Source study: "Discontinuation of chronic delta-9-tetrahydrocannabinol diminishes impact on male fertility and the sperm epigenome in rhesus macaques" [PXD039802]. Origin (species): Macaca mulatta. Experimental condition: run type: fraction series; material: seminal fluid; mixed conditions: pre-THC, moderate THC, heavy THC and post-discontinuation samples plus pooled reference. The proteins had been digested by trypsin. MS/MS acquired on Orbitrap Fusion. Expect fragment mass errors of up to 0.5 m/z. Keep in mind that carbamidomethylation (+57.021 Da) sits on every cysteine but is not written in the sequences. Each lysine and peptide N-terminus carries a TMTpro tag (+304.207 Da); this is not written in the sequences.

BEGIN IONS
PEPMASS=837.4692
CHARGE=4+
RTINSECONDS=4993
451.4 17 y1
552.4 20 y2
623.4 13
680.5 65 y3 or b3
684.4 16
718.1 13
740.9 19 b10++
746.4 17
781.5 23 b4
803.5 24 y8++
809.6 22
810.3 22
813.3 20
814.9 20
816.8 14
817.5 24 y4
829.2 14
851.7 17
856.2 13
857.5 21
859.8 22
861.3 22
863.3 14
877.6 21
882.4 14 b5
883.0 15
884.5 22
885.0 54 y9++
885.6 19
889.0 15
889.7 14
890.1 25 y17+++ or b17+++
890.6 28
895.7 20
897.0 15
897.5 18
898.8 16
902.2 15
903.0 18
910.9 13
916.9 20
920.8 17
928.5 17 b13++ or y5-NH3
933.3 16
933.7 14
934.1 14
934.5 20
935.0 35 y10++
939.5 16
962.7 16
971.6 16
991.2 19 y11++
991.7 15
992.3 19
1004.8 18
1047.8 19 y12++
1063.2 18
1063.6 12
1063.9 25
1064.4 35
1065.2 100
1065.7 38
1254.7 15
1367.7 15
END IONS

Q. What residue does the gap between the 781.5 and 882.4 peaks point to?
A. The residue mass of threonine (T) is 101.0, which matches the gap of 100.9.

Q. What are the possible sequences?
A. DIFTTQNELLVYNKNQHQTK [99%]

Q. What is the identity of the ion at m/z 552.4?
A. It is y2 at m/z 552.4: the last 2 residues (TK), charge 1+.

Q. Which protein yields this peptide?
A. Semenogelin-2 (SEMG2, Q95196), residues 256 to 275 (other genes whose proteins hold it: 1).

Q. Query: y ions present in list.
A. y1, y2, y4, y8, y9, y10, y11 and y12.

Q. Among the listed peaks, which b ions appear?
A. b4, b5 and b10.